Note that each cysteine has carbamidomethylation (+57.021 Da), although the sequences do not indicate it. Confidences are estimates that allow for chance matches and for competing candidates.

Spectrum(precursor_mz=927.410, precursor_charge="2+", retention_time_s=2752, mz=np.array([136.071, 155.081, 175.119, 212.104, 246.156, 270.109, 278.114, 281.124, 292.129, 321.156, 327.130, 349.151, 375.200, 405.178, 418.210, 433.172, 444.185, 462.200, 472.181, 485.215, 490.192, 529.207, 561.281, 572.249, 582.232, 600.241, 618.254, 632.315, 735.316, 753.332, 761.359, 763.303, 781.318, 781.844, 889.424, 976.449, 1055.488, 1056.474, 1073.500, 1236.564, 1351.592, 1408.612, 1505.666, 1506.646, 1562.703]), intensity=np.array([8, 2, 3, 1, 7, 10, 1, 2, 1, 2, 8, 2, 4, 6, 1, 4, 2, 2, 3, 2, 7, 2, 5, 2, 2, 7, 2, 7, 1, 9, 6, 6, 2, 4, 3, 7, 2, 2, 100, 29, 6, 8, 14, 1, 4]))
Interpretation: AGYGPGDYPSQEAWEAR, 0.99
Chemical formula: C82H112N22O28
Theoretical neutral mass: 1852.8016 Da
Share of listed intensity explained: 86%
Bond coverage: 14 of 16
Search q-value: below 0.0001
Protein match: Glutathione synthetase (SMACR_05364, A0A8S8ZJJ5)
Position in protein: 297-313
Species: Sordaria macrospora
Observed mass: 1852.805 Da
Residues the ladder does not order: A1-Y3
Annotation: 155.08 [int(GP)]; 175.12 [y1]; 212.10 [int(GPG)]; 246.16 [y2]; 270.11 [int(PGD)]; 278.11 [int(GYG)]; 292.13 [b3]; 321.16 [a4]; 327.13 [int(GPGD)]; 349.15 [b4]; 375.20 [y3]; 433.17 [int(PGDY)]; 485.22 [b6-H2O]; 561.28 [y4]; 600.24 [b7-H2O]; 618.25 [b7]; 632.32 [y5]; 753.33 [y13(2+)]; 761.36 [y6]; 763.30 [b8-H2O]; 781.32 [b8]; 781.84 [y14(2+)]; 889.42 [y7]; 976.45 [y8]; 1055.49 [y9-H2O]; 1056.47 [y9-NH3]; 1073.50 [y9]; 1236.56 [y10]; 1351.59 [y11]; 1408.61 [y12]; 1505.67 [y13]

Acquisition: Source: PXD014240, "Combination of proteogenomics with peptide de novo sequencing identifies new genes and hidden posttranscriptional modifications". The sample was sourced from Sordaria macrospora. Sample conditions: strain: R19027 (wild type); genotype: wild type; genome: PRJNA391581; material: mycelium; time: 7 days; medium: BMM liquid medium; method: trypsin digestion, pH 8. Proteins were digested with trypsin.